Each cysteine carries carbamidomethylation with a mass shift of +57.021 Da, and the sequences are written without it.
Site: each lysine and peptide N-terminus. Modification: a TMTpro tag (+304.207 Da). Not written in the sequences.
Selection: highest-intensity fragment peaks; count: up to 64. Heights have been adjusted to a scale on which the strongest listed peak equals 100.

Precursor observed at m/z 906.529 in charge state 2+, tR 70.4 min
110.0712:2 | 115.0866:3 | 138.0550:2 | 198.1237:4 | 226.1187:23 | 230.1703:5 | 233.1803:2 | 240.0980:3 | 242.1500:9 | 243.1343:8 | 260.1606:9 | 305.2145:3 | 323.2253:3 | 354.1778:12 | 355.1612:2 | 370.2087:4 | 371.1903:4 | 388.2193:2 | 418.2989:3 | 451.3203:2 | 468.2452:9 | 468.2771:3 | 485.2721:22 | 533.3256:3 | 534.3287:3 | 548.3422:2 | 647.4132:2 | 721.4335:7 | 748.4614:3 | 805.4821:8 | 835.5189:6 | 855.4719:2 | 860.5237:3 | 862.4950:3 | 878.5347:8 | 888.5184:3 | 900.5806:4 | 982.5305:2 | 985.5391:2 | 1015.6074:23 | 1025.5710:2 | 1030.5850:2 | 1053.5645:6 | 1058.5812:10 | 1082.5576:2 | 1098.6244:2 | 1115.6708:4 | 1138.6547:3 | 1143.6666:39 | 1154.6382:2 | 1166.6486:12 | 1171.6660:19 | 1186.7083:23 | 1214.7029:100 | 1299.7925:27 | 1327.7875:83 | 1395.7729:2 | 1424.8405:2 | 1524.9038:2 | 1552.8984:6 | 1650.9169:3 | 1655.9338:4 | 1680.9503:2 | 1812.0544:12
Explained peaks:
ion	m/z
y2	260.1606
y3	388.2193
y4	485.2721
b1	468.2771
b2	900.5806
b3	1015.6074
b4	1143.6666
b5	1214.7029
b6	1327.7875
b7	1424.8405
b8	1552.8984
b9	1680.9503
y2-H2O	242.1500
y2-NH3	243.1343
y3-H2O	370.2087
y3-NH3	371.1903
y4-NH3	468.2452
a4	1115.6708
a5	1186.7083
a6	1299.7925
a8	1524.9038
precursor	1812.0544
internal-PQ-CO	198.1237
internal-PQ	226.1187
internal-PQQ	354.1778
tag ion	305.2145
Peptide matches:
1. YKDQAIPQQL, 99%
PTMs: only the fixed ones
Formula: C70[13C]14H136N16[15N]4O23
Calculated monoisotopic mass: 1811.0438 Da
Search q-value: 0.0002
Species: Rattus norvegicus
Measured neutral mass: 1811.043 Da
Residues the ladder does not order: none

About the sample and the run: Species of origin: Rattus norvegicus. Sample conditions: material: hippocampus; time: young adult (8 weeks old at start); tmt mix: ethanol gavage and water gavage rats; fraction: 6. The protease used was trypsin. Acquired on Q Exactive HF.